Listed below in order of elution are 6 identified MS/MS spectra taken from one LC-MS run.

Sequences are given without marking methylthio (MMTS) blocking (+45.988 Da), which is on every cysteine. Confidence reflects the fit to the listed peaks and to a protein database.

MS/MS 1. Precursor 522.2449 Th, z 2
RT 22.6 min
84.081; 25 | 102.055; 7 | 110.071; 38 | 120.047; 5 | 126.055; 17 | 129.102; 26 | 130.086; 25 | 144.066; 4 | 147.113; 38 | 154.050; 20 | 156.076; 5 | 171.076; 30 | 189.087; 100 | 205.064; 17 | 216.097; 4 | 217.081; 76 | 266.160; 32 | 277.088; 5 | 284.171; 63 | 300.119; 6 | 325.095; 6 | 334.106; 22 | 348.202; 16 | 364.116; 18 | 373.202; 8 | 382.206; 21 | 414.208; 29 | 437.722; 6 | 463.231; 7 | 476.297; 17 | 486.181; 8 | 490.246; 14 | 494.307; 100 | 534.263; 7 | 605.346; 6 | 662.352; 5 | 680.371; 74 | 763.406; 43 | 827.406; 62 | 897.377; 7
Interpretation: SEM[+15.9949]GEPIHK - 99%
Peak assignments:
- 84.081: imm(K-NH3)
- 102.055: imm(E)
- 110.071: imm(H)
- 129.102: y1-H2O
- 130.086: y1-NH3
- 147.113: y1
- 189.087: a2
- 205.064: internal M[+15.9949]G
- 217.081: b2
- 266.160: y2-H2O
- 284.171: y2
- 300.119: b3-CH4SO
- 334.106: internal EM[+15.9949]G
- 348.202: internal PIH
- 364.116: b3
- 382.206: y7-CH4SO²⁺
- 414.208: y7²⁺
- 476.297: y4-H2O
- 486.181: b5-CH4SO
- 490.246: precursor-CH4SO²⁺
- 494.307: y4
- 680.371: y6
- 763.406: y7-CH4SO
- 827.406: y7
- 897.377: b8

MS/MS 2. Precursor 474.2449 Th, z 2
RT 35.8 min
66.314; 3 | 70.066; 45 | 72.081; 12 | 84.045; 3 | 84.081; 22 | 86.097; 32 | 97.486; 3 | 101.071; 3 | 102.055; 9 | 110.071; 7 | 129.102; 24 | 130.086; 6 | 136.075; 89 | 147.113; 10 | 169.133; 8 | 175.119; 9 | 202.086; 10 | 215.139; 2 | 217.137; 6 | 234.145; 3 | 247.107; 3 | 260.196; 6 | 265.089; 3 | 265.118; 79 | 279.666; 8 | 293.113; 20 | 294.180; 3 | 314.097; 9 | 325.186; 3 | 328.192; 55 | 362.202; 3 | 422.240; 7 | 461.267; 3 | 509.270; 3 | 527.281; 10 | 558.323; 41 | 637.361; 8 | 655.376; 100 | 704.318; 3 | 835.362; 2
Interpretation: YEPPVQSK - 99%
Peak assignments:
- 70.066: imm(P)
- 72.081: imm(V)
- 84.045: imm(E-H2O)
- 84.081: imm(K-NH3)
- 101.071: imm(Q)
- 102.055: imm(E)
- 129.102: y1-H2O
- 130.086: y1-NH3
- 136.075: imm(Y)
- 147.113: y1
- 234.145: y2
- 265.118: a2
- 279.666: y5²⁺
- 293.113: b2
- 294.180: internal PPV
- 325.186: internal PVQ
- 328.192: y6²⁺
- 362.202: y3
- 422.240: internal PPVQ
- 461.267: y4
- 509.270: internal PPVQS
- 558.323: y5
- 637.361: y6-H2O
- 655.376: y6

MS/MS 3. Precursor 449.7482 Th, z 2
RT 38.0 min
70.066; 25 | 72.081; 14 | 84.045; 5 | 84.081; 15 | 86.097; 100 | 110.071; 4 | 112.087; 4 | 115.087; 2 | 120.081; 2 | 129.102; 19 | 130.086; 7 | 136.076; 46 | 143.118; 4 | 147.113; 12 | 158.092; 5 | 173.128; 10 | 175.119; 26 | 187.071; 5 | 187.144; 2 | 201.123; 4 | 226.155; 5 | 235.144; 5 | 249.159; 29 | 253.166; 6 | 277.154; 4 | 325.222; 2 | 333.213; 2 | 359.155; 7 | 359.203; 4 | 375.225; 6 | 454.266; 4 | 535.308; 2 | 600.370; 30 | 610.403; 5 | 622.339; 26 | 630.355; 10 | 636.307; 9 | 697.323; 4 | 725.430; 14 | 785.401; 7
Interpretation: LYSTTSVK - 99%
Peak assignments:
- 72.081: imm(V)
- 84.081: imm(K-NH3)
- 86.097: imm(L/I)
- 129.102: y1-H2O
- 130.086: y1-NH3
- 136.076: imm(Y)
- 147.113: y1
- 249.159: a2
- 277.154: b2
- 333.213: y3
- 535.308: y5
- 622.339: y6
- 785.401: y7

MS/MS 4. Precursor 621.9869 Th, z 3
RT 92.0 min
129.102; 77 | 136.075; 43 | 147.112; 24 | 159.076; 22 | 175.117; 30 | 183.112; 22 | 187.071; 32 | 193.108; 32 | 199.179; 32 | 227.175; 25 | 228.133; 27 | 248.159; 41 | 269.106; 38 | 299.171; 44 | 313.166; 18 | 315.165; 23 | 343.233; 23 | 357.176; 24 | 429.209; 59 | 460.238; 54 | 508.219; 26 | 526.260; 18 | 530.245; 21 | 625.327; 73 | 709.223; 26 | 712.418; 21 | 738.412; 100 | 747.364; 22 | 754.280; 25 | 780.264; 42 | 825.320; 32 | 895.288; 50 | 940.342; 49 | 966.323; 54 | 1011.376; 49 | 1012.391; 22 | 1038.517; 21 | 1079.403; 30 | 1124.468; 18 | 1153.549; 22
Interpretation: LNELIQDYKDENLTR - 90%
Peak assignments:
- 136.075: imm(Y)
- 175.117: y1
- 228.133: b2
- 357.176: b3
- 747.364: y6
- 1038.517: y8
- 1153.549: y9

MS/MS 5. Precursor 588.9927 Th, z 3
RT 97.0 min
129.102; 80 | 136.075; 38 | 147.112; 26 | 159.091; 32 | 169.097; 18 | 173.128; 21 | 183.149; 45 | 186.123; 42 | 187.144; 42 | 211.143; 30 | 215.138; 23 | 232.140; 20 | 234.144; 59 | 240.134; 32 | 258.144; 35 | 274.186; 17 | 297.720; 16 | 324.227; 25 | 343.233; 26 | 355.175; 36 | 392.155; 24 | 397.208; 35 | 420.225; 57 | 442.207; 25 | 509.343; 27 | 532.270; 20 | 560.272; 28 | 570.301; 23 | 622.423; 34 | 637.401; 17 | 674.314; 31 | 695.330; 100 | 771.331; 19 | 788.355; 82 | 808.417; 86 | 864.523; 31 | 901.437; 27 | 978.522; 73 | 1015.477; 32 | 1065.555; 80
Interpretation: IGKPILQNLNNYYSK - 99%
Peak assignments:
- 129.102: y1-H2O
- 136.075: imm(Y)
- 147.112: y1
- 234.144: y2
- 324.227: internal PIL
- 392.155: internal NNY
- 397.208: y3
- 509.343: b5
- 560.272: y4
- 622.423: b6
- 674.314: y5
- 771.331: y6-NH3
- 788.355: y6
- 864.523: b8
- 901.437: y7
- 1015.477: y8

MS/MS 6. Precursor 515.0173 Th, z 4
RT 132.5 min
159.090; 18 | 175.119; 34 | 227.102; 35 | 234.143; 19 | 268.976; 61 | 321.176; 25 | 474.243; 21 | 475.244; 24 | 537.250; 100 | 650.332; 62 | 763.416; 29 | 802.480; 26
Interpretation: KKSDAYDFPLEIISESSK - 90%
Peak assignments:
- 234.143: y2
- 321.176: y3
- 537.250: y5
- 650.332: y6
- 763.416: y7

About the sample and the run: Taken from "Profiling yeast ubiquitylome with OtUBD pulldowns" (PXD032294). Taxon: Saccharomyces cerevisiae. Recorded for this sample: material: whole cell lysate, affinity pulldown eluate; medium: YPD; time: mid-exponential phase. Peptides were generated by digestion with trypsin. Mass spectrometer: Q Exactive.